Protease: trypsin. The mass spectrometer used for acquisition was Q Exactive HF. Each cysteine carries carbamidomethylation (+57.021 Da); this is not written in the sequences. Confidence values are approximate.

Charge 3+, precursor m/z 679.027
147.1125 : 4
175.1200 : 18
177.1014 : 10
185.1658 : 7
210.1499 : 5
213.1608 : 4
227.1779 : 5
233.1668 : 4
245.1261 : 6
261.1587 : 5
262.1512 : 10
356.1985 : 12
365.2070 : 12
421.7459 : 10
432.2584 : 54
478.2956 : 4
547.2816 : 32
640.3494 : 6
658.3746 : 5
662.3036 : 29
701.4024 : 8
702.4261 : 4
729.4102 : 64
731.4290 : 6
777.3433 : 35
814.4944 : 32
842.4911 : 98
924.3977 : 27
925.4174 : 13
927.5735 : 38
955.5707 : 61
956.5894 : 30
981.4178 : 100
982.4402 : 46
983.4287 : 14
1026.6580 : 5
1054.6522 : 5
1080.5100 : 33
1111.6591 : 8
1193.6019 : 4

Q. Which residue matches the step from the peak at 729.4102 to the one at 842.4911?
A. A difference of 113.0809 is observed; it matches leucine or isoleucine (L/I), residue mass 113.0841.

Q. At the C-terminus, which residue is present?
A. That is arginine (R).

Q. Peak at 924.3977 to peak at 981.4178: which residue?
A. Peak-to-peak difference 57.0201; matches glycine (G), residue mass 57.0215.

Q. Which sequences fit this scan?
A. RPFGISALIVGFDDDGISR - firm

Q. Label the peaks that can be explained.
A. y1 175.1200, internal-IV-CO 185.1658, internal-IV 213.1608, internal-LI 227.1779, y2-NH3 245.1261, y2 262.1512, b7-H2O^2 356.1985, b7^2 365.2070, b8^2 421.7459, y4 432.2584, b9^2 478.2956, y5 547.2816, b6-H2O 640.3494, b6 658.3746, y6 662.3036, b7 729.4102, y7 777.3433, a8 814.4944, b8 842.4911, y8 924.3977, b9 955.5707, y9 981.4178, b10 1054.6522, y10 1080.5100, b11 1111.6591, y11 1193.6019

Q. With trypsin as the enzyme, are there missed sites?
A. It has none.

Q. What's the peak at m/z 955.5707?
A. The annotation at m/z 955.5707 is b9, which stands for the first 9 residues (RPFGISALI), charge 1+.

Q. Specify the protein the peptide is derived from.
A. Proteasome subunit alpha-type 8 (PSMA8, Q8TAA3), residues 133 to 151.

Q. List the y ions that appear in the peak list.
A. y1, y2, y4, y5, y6, y7, y8, y9, y10 and y11.